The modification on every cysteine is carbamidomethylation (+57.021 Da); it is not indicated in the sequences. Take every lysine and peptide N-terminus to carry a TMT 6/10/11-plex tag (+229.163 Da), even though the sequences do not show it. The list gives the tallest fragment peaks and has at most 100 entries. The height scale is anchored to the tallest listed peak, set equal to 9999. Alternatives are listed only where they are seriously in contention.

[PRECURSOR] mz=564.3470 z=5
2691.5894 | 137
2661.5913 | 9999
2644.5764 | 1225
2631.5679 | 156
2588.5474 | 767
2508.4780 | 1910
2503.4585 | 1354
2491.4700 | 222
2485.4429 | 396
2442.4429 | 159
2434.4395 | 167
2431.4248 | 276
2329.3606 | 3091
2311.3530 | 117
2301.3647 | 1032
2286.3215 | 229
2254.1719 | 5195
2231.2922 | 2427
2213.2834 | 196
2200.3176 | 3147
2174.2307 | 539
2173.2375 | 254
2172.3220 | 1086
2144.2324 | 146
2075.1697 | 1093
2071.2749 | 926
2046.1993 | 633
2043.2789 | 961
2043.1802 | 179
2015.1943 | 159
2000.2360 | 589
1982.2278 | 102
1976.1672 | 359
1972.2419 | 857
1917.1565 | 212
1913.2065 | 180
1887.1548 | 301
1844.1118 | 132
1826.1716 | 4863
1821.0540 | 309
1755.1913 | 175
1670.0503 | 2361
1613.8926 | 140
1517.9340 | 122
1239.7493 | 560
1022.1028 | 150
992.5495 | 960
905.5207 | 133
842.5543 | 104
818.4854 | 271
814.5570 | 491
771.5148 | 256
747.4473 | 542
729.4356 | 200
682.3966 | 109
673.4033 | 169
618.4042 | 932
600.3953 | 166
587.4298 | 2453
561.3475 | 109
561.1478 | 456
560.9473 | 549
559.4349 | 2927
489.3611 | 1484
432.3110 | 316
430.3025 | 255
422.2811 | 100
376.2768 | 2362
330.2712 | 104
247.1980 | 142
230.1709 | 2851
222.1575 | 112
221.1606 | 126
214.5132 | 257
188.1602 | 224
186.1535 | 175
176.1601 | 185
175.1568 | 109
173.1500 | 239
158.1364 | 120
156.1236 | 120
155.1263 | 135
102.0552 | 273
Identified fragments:
immonium E	102.06
intact tag	230.17
y1	376.28
y2	489.36
a1	559.43
precursor-NH3^5	560.95
precursor-NH3^5 isotope	561.15
precursor-NH3^5 2nd isotope	561.35
b1	587.43
y3-H2O	600.40
y3	618.40
y4-H2O	729.44
y4	747.45
b3	771.51
a4	814.56
y5	818.49
b4	842.55
y6	905.52
y7	992.55
b9	1826.17
b10	1913.21
a11	1972.24
y12	1976.17
b11-H2O	1982.23
b11	2000.24
a12	2043.28
b12	2071.27
a13	2172.32
b13	2200.32
y15-H2O	2213.28
y15	2231.29
a14	2301.36
b14-H2O	2311.35
b14	2329.36
b15	2442.44
Candidate peptides:
  KPSAPKKGDSSAEELK - almost certain, 99%
Chemical formula: C111[13C]20H222N25[15N]5O36
Calculated monoisotopic mass: 2816.6986 Da
Precursor error: +0.0 ppm
Backbone bonds with an ion: 10 of 15
Taxon: Homo sapiens
Residues whose order the peaks leave open: P2-S3, P5-D9

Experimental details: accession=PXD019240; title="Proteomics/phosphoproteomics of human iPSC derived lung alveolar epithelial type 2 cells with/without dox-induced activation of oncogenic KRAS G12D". The sample originates from Homo sapiens. Experimental condition: strain: iPSC line with NKX2-1 GFP and SFTPC tdTomato reporters; material: iPSC-derived alveolar epithelial type 2 cells; genotype: doxycycline-inducible KRAS G12D in AAVS1; extract: whole proteome; tmt mix: doxycycline vs vehicle. The proteins were cleaved with trypsin. Instrument of acquisition: Q Exactive HF-X. These are deconvoluted peaks, so an ion of higher charge, the precursor included, can appear at its 1+ m/z.